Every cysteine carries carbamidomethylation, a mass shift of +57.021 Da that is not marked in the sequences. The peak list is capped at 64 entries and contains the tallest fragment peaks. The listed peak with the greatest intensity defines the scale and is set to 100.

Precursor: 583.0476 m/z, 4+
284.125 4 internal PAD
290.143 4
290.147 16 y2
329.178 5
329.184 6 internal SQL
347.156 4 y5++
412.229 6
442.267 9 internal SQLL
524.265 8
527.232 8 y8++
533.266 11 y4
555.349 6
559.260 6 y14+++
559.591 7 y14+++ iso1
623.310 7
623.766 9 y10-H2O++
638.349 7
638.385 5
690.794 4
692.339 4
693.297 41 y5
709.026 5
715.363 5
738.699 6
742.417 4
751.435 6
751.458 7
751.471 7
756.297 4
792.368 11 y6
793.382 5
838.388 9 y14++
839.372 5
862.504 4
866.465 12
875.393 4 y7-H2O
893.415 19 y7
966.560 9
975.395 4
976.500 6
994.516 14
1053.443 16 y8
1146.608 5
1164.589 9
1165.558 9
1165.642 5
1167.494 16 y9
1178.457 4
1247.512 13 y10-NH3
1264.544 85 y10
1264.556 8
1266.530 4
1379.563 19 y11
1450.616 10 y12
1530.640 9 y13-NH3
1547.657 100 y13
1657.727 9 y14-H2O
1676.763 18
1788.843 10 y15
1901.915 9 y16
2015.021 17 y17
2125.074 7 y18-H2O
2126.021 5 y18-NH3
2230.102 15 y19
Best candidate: VSQLLIKPADPNCTVCKDDR
Assignment confidence: 99%
Chemical formula: C97H165N29O33S2; Share of listed intensity explained: 69%; Bond coverage: 16 of 19; From protein: DUF2147 domain-containing protein (D1631_06540, A0A3M7L9J9); Residues: 53-72; Neutral mass: 2328.161 Da; Residues the ladder does not order: S2-Q3, K17-D18, D19-R20

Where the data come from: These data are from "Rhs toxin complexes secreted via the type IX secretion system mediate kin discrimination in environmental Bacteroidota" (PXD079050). Organism(s): Chryseobacterium nematophagum. Recorded for this sample: material: culture supernatant (secreted proteins); time: overnight culture; extract: TCA precipitation. Cleavage enzyme: trypsin. The mass spectrometer was timsTOF HT.